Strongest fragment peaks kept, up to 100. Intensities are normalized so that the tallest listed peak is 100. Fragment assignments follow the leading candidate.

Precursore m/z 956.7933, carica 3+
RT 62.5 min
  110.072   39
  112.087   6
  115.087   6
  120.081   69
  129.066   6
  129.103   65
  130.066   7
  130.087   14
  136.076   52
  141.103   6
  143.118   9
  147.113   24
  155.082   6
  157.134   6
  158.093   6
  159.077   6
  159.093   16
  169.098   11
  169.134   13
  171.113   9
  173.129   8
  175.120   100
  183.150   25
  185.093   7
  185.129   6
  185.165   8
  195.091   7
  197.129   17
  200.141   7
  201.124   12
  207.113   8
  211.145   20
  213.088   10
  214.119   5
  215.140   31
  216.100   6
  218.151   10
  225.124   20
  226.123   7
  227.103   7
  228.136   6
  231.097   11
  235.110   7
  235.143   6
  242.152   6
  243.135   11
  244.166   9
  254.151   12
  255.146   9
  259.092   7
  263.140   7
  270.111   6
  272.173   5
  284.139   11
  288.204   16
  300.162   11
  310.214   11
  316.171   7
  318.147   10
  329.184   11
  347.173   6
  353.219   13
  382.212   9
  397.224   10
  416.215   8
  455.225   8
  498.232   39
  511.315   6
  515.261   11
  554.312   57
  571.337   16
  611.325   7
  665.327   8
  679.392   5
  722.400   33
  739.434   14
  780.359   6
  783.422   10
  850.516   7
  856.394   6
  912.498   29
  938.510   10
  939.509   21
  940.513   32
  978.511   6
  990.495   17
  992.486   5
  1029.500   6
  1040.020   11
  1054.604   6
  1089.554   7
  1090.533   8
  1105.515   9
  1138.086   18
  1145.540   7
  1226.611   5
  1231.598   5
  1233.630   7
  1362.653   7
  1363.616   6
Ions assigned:
* 147.113 = y1 +K
* 218.151 = y2 +A
* 665.327 = y6
* 780.359 = y7 +D
* 990.495 = y9 +PI
* 1105.515 = y10 +D
* 1233.630 = y11 +K
* 1362.653 = y12 +E
* 1040.020 = y20^2
* 1089.554 = y21^2 +V
* 1138.086 = y22^2 +P
* 235.110 = b2 +FS
* 129.103 = y1-H2O
* 130.087 = y1-NH3
* 200.141 = y2-H2O
* 201.124 = y2-NH3
* 318.147 = b3-H2O
* 1231.598 = b23-NH3^2
* 207.113 = a2
* 120.081 = immonium F
Match: FSTEEPVGGAISTMVEKDPIDQFGDAK
Confidence: 0.90
Modified residues: none
Elemental formula: C125H194N30O45S
Monoisotopic mass: 2867.3535 Da
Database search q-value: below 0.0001
Measured neutral mass: 2867.358 Da
Order not shown by the fragments: F1-S2, T3-E5, G8-V15, P19-I20, Q22-D25

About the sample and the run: Protease used: trypsin. Fragmentation was carried out by HCD.